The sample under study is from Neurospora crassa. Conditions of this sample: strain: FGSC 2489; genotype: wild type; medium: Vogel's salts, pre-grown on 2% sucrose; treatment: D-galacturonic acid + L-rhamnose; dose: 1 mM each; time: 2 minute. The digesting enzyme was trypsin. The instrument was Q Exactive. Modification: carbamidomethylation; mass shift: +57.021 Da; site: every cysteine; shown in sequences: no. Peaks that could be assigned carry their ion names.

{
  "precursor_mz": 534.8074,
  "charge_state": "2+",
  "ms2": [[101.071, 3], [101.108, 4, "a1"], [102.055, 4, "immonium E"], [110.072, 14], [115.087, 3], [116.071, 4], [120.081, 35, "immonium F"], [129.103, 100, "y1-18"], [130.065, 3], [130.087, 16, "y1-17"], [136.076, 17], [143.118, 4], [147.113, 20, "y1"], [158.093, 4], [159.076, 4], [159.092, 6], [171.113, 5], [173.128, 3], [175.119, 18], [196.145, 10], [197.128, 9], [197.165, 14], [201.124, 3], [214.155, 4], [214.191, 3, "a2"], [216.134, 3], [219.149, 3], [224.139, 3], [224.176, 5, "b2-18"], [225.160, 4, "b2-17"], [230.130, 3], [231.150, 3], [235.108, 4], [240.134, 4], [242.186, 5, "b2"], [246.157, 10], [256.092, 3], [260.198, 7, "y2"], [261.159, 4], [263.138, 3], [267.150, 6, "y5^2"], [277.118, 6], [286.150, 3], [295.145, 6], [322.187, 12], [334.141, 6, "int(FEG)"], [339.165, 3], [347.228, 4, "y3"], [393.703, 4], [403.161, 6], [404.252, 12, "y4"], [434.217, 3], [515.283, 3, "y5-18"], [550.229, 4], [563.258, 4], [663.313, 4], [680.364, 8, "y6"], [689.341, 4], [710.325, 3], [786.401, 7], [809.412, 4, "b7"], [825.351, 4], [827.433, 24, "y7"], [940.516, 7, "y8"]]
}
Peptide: KIFFEGSIK (99%)
Mods: none
Calculated mass: 1067.6015 Da
Precursor mass error: -1.2 ppm
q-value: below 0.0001
Neutral mass: 1067.600 Da